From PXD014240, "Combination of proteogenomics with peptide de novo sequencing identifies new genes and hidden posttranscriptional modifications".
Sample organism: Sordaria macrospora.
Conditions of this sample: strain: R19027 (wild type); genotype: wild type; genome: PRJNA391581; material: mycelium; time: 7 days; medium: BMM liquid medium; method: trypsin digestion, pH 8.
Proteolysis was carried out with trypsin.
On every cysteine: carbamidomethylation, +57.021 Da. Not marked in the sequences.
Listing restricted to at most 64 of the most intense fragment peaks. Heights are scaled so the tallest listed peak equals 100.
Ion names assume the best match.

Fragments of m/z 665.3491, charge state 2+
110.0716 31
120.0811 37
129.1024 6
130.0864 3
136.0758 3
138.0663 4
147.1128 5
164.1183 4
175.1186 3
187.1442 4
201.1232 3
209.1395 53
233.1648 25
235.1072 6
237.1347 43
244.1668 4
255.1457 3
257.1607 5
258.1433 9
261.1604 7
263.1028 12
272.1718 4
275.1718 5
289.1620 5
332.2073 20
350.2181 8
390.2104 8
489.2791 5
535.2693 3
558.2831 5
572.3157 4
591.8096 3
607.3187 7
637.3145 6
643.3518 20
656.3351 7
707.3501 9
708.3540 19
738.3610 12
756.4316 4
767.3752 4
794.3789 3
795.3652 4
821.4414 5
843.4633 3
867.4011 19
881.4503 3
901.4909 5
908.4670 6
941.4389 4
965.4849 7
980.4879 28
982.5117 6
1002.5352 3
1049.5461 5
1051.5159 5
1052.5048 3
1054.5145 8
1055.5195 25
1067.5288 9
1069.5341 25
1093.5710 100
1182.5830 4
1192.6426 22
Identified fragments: 175.12 y1; 272.17 y2; 607.32 y5; 738.36 y6; 867.40 y7; 980.49 y8; 1093.57 y9; 1192.64 y10; 237.13 b2; 350.22 b3; 255.15 y2-17; 332.21 b3-18; 209.14 a2; 235.11 int(AY); 110.07 imm. H; 136.08 imm. Y
Best candidate: HVLLEMAYTPR - 90%
Modifications: none
Calculated monoisotopic mass: 1328.6911 Da
Precursor error: -5.6 ppm
Matched intensity: 50%
From protein: Pentafunctional AROM polypeptide (SMACR_02366, A0A8S8ZL03)
Location: 1503-1513
Protein's organism: Sordaria macrospora
Order taken from the database: A7-T9
Probable co-eluting peptide: FDTGSIAM[Oxidation]VTGGR (2+), giving 263.10 b2; 289.16 y3; 390.21 y4; 489.28 y5; 707.35 y7